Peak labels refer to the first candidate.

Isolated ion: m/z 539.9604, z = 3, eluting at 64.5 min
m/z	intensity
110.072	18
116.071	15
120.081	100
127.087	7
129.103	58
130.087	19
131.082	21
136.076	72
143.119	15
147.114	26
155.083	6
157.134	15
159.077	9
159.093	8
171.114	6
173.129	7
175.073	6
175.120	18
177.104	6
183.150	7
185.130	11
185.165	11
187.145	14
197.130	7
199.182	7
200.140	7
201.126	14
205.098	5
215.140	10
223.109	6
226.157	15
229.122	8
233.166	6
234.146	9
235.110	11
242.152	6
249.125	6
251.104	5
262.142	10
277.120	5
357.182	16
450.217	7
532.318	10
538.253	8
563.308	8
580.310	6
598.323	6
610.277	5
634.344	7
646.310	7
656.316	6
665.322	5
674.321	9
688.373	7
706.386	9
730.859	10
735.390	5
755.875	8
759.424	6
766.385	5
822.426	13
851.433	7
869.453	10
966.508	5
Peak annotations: 129.103 [y1-H2O], 130.087 [y1-NH3], 147.114 [y1], 234.146 [y2], 242.152 [b2], 450.217 [y4], 563.308 [y5], 580.310 [b5-H2O], 598.323 [b5], 634.344 [y6], 735.390 [y7], 822.426 [y8]
Proposed peptide: QLIDQVVSTALSESK
Confidence: probable, 90%
Alternative assignments: -
Modifications: none
Theoretical neutral mass: 1616.8621 Da
Mass error: -1.7 ppm
Measured neutral mass: 1616.859 Da
Order not shown by the fragments: Q1-L2, I3-Q5, S12-E13

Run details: The peptides result from digestion with trypsin. The fragments were produced by HCD.